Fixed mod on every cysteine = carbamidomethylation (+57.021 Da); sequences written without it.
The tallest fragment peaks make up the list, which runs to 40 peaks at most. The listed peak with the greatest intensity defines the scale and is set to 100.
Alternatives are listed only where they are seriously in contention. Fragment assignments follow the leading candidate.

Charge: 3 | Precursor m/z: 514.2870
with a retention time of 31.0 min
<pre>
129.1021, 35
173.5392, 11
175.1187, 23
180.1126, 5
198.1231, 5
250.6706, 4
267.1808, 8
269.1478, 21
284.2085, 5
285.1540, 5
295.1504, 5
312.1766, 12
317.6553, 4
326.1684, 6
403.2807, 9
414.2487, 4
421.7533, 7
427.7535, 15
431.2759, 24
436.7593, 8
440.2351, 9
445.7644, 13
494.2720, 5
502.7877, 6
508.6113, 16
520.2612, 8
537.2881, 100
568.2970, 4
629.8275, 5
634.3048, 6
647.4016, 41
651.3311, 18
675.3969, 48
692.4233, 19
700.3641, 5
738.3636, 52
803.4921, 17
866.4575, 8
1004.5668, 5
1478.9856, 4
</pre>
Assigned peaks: 537.2881 -> y4; 738.3636 -> y6; 675.3969 -> b5; 647.4016 -> a5; 431.2759 -> b3; 175.1187 -> y1; 269.1478 -> y4²⁺; 651.3311 -> y5; 803.4921 -> b6; 508.6113 -> precursor-NH3³⁺; 445.7644 -> b7²⁺; 312.1766 -> y2; 440.2351 -> y3; 403.2807 -> a3; 520.2612 -> y4-NH3; 866.4575 -> y7; 436.7593 -> b7-H2O²⁺; 267.1808 -> b2-NH3; 326.1684 -> y5²⁺; 634.3048 -> y5-NH3; 502.7877 -> b8²⁺; 1004.5668 -> b8; 295.1504 -> y2-NH3; 494.2720 -> b8-NH3²⁺; 284.2085 -> b2; 414.2487 -> b3-NH3; 317.6553 -> y5-NH3²⁺
First choice: LR[Methyl]FPFKSNPQHR
Reliability: 90%
Precursor mass error: -2.0 ppm
Backbone bonds with an ion: 9 of 11
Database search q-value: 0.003
Residues whose order the peaks leave open: L1-R2, P4-F5

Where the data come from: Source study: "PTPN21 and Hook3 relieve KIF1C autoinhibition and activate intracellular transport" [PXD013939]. The sample under study is from Homo sapiens. Crosslinking mass spectrometry of purified recombinant human KIF1C-GFP to probe intramolecular autoinhibitory contacts between motor domain and stalk. KIF1C was crosslinked alone at physiological salt, alone at high salt, or together with the PTPN21 FERM domain, using BS3 or EDC crosslinkers. Sample conditions: material: purified recombinant KIF1C-GFP; treatment: none (KIF1C alone); salt: 150 mM NaCl. Digestion protease: trypsin. Measured on Orbitrap Fusion.